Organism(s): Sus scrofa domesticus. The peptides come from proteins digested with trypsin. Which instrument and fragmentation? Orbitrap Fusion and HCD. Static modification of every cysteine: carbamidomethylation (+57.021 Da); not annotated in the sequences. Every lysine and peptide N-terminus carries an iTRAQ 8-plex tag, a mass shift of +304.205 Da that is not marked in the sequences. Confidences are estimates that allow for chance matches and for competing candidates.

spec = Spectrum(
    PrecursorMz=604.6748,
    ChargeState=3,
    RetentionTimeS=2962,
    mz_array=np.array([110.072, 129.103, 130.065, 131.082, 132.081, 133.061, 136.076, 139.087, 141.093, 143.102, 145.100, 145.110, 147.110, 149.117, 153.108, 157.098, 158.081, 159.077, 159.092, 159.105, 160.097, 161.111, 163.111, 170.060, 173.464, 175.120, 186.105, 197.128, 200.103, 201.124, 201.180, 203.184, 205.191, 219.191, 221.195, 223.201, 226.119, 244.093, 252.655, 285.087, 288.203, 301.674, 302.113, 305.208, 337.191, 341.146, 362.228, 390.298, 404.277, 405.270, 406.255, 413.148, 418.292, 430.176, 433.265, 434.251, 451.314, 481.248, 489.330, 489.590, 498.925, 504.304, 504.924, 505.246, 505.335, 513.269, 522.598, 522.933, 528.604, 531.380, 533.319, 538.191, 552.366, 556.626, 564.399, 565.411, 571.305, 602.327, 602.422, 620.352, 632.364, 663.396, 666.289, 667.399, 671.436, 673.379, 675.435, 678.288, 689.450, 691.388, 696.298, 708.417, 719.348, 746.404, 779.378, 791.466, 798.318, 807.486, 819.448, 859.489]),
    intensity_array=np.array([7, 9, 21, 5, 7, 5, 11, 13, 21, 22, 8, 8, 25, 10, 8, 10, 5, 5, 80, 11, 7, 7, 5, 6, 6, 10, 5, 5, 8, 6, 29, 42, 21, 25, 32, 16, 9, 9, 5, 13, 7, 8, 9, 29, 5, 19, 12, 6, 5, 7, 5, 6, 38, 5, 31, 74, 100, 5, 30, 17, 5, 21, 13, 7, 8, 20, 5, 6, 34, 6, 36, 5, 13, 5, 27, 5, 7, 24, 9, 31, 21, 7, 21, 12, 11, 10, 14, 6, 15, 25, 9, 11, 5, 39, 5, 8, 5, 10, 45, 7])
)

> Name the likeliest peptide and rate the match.
EVSAQWDQLK (99%)

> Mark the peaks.
451.314 is y1, 564.399 is y2, 807.486 is y4, 434.251 is b1, 533.319 is b2, 620.352 is b3, 691.388 is b4, 819.448 is b5, 675.435 is y3-NH3, 673.379 is b4-H2O, 406.255 is a1, 663.396 is a4, 159.092 is immonium W, 160.097 is immonium W M+1

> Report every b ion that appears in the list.
b1, b2, b3, b4 and b5.

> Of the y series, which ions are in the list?
y1, y2 and y4.